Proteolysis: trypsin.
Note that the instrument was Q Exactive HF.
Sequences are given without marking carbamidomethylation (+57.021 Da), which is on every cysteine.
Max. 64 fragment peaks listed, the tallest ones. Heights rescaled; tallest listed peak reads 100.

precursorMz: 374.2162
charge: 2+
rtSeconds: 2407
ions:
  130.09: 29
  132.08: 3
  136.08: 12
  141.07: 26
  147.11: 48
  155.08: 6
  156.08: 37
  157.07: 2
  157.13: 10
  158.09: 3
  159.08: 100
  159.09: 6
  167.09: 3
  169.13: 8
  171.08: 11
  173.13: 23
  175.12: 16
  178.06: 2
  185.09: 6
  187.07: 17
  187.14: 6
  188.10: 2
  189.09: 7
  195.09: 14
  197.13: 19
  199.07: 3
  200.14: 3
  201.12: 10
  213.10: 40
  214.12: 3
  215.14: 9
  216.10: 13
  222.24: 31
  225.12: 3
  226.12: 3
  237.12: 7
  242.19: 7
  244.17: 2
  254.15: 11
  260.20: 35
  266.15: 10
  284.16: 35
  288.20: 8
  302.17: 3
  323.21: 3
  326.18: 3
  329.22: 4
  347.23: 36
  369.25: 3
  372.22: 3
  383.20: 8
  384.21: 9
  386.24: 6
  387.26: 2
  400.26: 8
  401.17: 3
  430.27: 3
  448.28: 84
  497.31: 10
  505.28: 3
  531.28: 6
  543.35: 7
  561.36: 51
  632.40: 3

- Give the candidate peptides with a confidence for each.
  #1 DAITSLK [high]

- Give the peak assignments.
  130.09 y1-NH3
147.11 y1
159.08 a2
171.08 int TS-H2O
173.13 int SL-CO
187.07 b2
187.14 int IT-CO
189.09 int TS
197.13 int IT-H2O
201.12 int SL
215.14 int IT
242.19 y2-H2O
260.20 y2
284.16 int ITS-H2O
302.17 int ITS
329.22 y3-H2O
347.23 y3
430.27 y4-H2O
448.28 y4
543.35 y5-H2O
561.36 y5
632.40 y6